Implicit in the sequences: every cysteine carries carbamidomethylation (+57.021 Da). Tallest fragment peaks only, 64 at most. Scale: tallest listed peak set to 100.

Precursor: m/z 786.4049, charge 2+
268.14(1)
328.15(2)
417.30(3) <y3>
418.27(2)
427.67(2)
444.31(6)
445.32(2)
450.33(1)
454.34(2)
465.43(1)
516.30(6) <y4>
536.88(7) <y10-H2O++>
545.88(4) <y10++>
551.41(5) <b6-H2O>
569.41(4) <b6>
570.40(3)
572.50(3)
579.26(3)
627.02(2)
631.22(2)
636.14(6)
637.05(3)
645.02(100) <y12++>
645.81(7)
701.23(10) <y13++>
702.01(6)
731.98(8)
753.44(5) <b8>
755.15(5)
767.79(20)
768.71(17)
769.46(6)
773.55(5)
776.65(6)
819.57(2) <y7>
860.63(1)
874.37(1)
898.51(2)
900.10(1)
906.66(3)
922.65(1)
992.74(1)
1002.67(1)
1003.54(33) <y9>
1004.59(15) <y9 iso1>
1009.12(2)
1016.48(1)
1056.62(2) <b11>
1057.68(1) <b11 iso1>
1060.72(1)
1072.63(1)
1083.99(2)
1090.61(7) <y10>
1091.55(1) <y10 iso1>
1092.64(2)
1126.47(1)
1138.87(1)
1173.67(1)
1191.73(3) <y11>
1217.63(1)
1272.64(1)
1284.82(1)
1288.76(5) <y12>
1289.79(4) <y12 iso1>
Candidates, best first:
#1 LGLPTSPSSTDVQNR: very strong, 99%
Molecular formula: C65H110N20O25 | Error: +0.1 ppm | Bond coverage: 8 of 14 | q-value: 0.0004 | Measured neutral mass: 1570.795 Da | Stretches of unproven order: L1-G2, P7-S8, S9-D11, Q13-R15

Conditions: The sample was sourced from Populus tremula x Populus alba. Conditions of this sample: strain: INRA 717-1B4; material: leaf; extract: chitin bead affinity pull-down, SDS-PAGE gel slice in-gel tryptic digest. The digest was prepared with trypsin. The data come from LTQ Orbitrap Velos. MS2 resolution: low (0.5 m/z tolerance).